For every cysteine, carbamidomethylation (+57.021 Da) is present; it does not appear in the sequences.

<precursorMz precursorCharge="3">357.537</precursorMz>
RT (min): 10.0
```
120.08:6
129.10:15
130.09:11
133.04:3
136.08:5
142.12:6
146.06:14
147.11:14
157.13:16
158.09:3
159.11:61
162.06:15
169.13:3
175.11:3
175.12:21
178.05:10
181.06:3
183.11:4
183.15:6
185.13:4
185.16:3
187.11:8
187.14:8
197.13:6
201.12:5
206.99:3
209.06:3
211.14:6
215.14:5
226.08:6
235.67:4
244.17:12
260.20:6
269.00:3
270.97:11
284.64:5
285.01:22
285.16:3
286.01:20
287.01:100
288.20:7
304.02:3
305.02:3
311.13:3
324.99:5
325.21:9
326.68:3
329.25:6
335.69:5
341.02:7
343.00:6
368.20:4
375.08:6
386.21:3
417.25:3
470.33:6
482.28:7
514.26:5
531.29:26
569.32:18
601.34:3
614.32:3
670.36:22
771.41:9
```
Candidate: SVLTTSGHLR, near certain, 99%
Molecular formula: C45H79N15O15; Share of listed intensity explained: 27%; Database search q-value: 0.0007; Protein: NACHT, LRR and PYD domains-containing protein 4 (NLRP4, Q96MN2); Species: Homo sapiens; Observed mass: 1069.589 Da; Stretches of unproven order: S1-V2, G7-H8
Ions assigned:
175.12  y1
288.20  y2
482.28  y4
569.32  y5
285.16  y5^2
670.36  y6
335.69  y6^2
771.41  y7
386.21  y7^2
187.11  b2
158.09  y1-17
326.68  y6-18^2
159.11  a2

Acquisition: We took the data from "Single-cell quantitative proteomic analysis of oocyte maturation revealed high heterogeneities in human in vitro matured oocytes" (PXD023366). The sample analysed here came from Homo sapiens. Single oocytes lysed in RapiGest, reduced with DTT, alkylated with iodoacetamide, digested with trypsin, desalted on StageTips; label-free LC-MS/MS on a Q Exactive HF. Sample details: material: oocyte (single cell); time: metaphase II; treatment: in vitro maturation. Digest: trypsin. Mass spectrometer Q Exactive HF, fragmentation HCD.